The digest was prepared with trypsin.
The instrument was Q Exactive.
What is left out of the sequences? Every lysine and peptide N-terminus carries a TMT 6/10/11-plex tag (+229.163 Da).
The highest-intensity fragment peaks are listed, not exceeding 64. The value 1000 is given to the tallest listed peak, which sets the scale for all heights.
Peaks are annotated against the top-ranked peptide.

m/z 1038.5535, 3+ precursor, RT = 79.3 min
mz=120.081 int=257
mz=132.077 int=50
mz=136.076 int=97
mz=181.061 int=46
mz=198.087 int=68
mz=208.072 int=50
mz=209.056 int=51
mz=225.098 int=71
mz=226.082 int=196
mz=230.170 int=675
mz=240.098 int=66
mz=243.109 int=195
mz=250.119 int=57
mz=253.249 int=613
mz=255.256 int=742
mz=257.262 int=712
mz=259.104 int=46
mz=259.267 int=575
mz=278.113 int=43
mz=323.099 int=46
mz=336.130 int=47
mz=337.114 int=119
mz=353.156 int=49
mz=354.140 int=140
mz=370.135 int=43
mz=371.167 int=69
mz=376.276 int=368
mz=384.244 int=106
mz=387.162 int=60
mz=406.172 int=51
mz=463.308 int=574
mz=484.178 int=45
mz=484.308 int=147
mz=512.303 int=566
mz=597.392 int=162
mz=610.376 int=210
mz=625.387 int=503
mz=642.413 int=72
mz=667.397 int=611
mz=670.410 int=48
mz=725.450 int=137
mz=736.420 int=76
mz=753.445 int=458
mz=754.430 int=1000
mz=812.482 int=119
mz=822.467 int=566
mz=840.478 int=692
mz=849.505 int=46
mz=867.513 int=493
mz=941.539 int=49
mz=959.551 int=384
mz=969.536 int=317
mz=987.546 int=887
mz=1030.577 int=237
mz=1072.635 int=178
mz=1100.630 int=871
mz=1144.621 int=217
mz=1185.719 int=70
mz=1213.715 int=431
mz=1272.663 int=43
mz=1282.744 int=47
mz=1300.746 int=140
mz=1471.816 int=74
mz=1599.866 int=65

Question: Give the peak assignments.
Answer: 376.276 y1; 463.308 y2; 610.376 y3; 667.397 y4; 754.430 y5; 867.513 y6; 1030.577 y7; 1144.621 y8; 384.244 b2; 512.303 b3; 625.387 b4; 753.445 b5; 840.478 b6; 987.546 b7; 1100.630 b8; 1213.715 b9; 1300.746 b10; 1471.816 b12; 1599.866 b13; 849.505 y6-H2O; 736.420 b5-NH3; 822.467 b6-H2O; 969.536 b7-H2O; 1282.744 b10-H2O; 484.308 a3; 597.392 a4; 725.450 a5; 812.482 a6; 959.551 a7; 1072.635 a8; 1185.719 a9; 243.109 int(NQ); 250.119 int(NY-CO); 259.104 int(SGN); 278.113 int(NY); 371.167 int(QNQ); 387.162 int(SGNQ); 406.172 int(QNY); 120.081 immonium F; 136.076 immonium Y; 230.170 cleaved tag

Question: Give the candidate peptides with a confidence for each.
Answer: {"PGQLQSFLLSGNQNQQNYLSGFSK": 0.99}

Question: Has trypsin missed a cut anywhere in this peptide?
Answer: None.

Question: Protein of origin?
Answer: Vicilin (P13918, Pisum sativum), residues 156 to 179; the same sequence is also encoded elsewhere (other genes: 1).

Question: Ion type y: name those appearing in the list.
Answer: y1, y2, y3, y4, y5, y6, y7 and y8.